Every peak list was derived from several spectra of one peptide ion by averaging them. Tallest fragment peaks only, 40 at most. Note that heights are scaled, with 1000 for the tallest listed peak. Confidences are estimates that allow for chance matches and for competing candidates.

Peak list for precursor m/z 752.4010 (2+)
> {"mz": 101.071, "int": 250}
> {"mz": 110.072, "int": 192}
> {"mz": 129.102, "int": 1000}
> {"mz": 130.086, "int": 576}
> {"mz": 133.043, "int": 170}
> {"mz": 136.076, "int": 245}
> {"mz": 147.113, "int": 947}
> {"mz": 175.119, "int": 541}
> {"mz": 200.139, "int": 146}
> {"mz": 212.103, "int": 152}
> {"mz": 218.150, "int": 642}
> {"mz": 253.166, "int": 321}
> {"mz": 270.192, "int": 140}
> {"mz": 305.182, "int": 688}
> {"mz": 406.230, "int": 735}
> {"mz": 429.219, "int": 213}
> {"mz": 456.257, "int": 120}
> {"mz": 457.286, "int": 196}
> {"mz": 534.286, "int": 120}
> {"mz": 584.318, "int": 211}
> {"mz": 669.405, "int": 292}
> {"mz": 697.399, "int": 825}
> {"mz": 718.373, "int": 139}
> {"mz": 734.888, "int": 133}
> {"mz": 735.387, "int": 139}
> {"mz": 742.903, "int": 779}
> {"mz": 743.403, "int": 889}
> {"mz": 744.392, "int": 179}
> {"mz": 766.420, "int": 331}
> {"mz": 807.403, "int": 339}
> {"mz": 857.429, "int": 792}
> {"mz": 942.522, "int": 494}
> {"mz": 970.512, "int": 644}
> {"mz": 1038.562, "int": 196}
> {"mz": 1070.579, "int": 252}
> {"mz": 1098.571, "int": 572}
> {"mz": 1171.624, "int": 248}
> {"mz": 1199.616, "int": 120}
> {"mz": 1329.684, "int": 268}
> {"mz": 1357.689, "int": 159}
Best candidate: LRGEGAIC(cam)LQTSAK (confidence 0.99)
Bond coverage: 10 of 13
Protein: Protein YdhQ (ydhQ, P77552)
Species: Escherichia coli
Marked peaks: Q immonium at 101.07, y1-18 at 129.10, y1-17 at 130.09, C(cam) immonium at 133.04, y1 at 147.11, y2-18 at 200.14, y2 at 218.15, b2-17 at 253.17, b2 at 270.19, y3 at 305.18, y4 at 406.23, b8^2+ at 429.22, b4 at 456.26, y5 at 534.29, b6 at 584.32, a7 at 669.41, b7 at 697.40, prec-18^2+ at 743.40, y7 at 807.40, b8 at 857.43, a9 at 942.52, b9 at 970.51, a10 at 1070.58, b10 at 1098.57, a11 at 1171.62, b11 at 1199.62, a13 at 1329.68, b13 at 1357.69

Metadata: Taxonomy: Escherichia coli. The data were collected using HCD fragmentation.